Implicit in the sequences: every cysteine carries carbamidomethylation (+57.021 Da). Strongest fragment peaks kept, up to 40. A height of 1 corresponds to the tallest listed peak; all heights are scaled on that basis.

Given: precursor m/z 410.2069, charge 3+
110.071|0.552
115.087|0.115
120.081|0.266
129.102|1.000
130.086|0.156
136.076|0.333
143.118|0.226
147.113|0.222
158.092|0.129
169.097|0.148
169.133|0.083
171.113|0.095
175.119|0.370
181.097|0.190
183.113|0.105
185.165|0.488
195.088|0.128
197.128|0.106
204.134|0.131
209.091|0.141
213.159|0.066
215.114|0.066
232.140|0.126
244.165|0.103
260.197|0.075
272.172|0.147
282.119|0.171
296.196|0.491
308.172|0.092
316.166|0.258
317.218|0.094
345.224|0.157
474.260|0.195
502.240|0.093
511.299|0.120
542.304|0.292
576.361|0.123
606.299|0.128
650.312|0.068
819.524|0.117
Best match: SGHFQPTELGR (near certain)
Error: -0.6 ppm
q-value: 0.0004
Observed mass: 1227.599 Da
Assignments: immonium H = 110.07; immonium F = 120.08; y1-NH3 = 158.09; y1 = 175.12; y2-NH3 = 215.11; y2 = 232.14; b3 = 282.12; y3 = 345.22

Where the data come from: The study covers Spodoptera frugiperda and Trichoplusia ni. Recorded for this sample: strain: Sf21; material: cells; extract: tryptic peptides, high pH reversed-phase prefractionated; method: MaxQuant Andromeda peak list, HCD FTMS. The proteins underwent trypsin digestion. Charge deconvolution was applied to those fragments whose charge was readable.